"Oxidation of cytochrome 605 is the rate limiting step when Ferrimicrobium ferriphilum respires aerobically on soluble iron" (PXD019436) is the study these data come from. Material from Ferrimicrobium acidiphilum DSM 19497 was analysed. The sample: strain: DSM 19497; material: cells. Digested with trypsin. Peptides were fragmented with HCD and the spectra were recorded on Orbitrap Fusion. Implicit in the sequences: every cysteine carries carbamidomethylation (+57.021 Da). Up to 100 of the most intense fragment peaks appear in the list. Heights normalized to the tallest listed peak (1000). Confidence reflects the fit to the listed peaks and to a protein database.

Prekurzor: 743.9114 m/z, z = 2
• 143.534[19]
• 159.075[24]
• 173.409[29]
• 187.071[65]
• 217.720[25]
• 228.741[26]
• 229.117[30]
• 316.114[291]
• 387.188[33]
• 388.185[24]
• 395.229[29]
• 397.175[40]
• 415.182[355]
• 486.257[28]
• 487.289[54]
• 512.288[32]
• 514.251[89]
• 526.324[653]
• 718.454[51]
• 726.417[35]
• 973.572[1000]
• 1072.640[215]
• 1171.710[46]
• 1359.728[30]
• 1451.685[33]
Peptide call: DAEVVPSAPIIFTK, fairly high
Mass error: +0.2 ppm | Explained intensity: 72% | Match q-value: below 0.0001 | Taxon: Ferrimicrobium acidiphilum | Precursor neutral mass: 1485.808 Da
Identified fragments: 159.075 (a2), 187.071 (b2), 229.117 (internal-EV), 316.114 (b3), 387.188 (a4), 395.229 (y3), 397.175 (b4-H2O), 415.182 (b4), 486.257 (a5), 487.289 (y9++), 514.251 (b5), 718.454 (y6), 973.572 (y9), 1072.640 (y10), 1171.710 (y11)